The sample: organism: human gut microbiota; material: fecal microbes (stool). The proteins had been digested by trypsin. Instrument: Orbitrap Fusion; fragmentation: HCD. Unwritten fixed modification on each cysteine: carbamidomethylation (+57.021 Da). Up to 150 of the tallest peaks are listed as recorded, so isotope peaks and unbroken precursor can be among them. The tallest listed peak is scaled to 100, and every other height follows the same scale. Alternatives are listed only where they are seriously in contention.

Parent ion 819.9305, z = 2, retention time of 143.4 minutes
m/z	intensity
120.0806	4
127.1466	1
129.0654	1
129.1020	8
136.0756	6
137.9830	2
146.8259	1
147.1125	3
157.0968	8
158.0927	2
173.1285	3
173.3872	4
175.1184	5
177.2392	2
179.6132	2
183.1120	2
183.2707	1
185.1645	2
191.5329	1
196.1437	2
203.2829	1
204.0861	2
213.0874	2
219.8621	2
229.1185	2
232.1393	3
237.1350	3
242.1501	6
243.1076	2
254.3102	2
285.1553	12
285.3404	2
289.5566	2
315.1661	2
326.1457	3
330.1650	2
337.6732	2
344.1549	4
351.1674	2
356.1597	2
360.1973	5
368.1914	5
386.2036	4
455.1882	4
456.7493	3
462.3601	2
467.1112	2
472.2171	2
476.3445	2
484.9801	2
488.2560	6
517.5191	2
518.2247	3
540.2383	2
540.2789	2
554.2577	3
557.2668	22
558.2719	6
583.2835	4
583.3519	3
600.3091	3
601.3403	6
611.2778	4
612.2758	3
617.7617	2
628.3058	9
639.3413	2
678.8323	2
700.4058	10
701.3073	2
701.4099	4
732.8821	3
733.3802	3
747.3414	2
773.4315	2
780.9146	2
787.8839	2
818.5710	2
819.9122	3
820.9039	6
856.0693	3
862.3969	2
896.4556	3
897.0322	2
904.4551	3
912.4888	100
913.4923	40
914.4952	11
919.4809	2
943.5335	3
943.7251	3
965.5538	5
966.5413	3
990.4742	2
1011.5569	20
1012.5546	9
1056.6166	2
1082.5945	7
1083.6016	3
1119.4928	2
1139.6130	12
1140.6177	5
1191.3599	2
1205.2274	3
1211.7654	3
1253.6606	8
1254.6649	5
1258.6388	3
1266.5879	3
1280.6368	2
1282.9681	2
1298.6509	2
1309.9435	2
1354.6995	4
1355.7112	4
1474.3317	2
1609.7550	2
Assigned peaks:
175.1184  y(1)
232.1393  y(2)
360.1973  y(3)
488.2560  y(4)
601.3403  y(5)
700.4058  y(6)
912.4888  y(8)
456.7493  y(8)++
1011.5569  y(9)
1082.5945  y(10)
1139.6130  y(11)
1253.6606  y(12)
1354.6995  y(13)
157.0968  b(1)
285.1553  b(2)
386.2036  b(3)
557.2668  b(5)
628.3058  b(6)
158.0927  y(1)-NH3
732.8821  y(14)-H2O++
368.1914  b(3)-H2O
540.2383  b(5)-NH3
611.2778  b(6)-NH3
129.1020  a(1)
600.3091  a(6)
129.0654  internal-GA
213.0874  internal-PD
242.1501  internal-LQ
243.1076  internal-NGA
326.1457  internal-QTN-H2O
344.1549  internal-QTN
558.2719  b(5) isotope
701.4099  y(6) isotope
733.3802  y(14)-H2O++ isotope
913.4923  y(8) isotope
914.4952  y(8) 2nd isotope
1012.5546  y(9) isotope
1083.6016  y(10) isotope
1140.6177  y(11) isotope
1254.6649  y(12) isotope
1355.7112  y(13) isotope
Candidate sequences: {"[Carbamyl]-LQTNGAVPDVLQQGR": "90%"}
PTMs: carbamylation on the N-terminus
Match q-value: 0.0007
Order not fixed by the main ion series: P8-D9